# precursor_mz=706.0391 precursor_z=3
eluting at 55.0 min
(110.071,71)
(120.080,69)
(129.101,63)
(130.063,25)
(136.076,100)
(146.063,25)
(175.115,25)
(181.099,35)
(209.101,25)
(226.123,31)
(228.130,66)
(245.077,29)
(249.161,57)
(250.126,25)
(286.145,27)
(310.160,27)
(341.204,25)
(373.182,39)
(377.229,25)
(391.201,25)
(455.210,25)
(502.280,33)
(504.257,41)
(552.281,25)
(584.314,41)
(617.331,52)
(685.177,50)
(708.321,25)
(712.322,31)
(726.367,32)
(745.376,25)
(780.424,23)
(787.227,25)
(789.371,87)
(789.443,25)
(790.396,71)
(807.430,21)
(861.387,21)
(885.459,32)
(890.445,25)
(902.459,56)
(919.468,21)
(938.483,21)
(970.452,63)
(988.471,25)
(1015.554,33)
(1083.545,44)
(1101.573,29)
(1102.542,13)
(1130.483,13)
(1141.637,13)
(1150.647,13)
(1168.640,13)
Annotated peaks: y1 175.115 | y4 504.257 | y5 617.331 | y7 789.371 | y8 902.459 | y9 1015.554 | b5 584.314 | b9 988.471 | b10 1101.573 | y3-NH3 373.182 | y8-NH3 885.459 | b9-H2O 970.452 | b10-H2O 1083.545 | a2 249.161 | internal-AH 209.101 | imm. H 110.071 | imm. Y 136.076
Suggested sequence: YLVAHTSDTLLLGDLNTNR (0.90)
Elemental formula: C92H150N26O31
Mass error: -0.3 ppm
Explained intensity: 44%
Cleavages seen: 8 of 18
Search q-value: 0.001
Protein: Intraflagellar transport protein 172 homolog (Ift172, Q6VH22)
Taxon: Mus musculus
Precursor neutral mass: 2115.095 Da

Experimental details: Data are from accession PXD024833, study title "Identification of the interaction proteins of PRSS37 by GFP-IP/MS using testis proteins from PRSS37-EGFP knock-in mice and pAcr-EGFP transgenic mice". The sample was taken from Mus musculus. Sample details: material: testis; genotype: pAcr-EGFP transgenic; extract: anti-GFP immunoprecipitation. The proteins had been digested by trypsin. For these measurements the instrument was TripleTOF 5600.